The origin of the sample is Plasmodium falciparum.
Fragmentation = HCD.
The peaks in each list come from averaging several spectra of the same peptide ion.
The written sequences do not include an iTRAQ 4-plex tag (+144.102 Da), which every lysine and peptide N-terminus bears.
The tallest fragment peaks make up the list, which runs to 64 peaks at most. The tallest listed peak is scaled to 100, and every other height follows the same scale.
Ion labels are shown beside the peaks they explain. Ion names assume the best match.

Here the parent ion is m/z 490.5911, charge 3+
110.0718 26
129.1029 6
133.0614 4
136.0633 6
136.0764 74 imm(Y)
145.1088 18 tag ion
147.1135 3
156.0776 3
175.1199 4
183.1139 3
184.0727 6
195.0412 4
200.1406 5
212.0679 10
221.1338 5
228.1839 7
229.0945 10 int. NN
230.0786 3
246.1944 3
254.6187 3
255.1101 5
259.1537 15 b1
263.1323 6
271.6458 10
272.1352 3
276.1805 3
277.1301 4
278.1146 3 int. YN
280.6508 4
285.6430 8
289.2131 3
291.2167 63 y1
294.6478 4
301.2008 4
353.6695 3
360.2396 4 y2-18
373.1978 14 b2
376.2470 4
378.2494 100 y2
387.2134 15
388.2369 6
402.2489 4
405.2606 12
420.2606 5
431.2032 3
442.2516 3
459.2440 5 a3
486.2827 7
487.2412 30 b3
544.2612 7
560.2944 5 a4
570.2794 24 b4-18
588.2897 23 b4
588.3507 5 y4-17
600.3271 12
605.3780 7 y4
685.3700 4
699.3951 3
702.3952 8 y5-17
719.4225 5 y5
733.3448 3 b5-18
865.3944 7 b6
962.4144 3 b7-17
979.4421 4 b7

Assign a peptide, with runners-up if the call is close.
#1 NNNTYNNLSK, 99%

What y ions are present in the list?
y1, y2, y4 and y5.

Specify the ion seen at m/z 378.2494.
The peak at m/z 378.2494 comes from y2, that is, the last 2 residues (SK), charge 1+.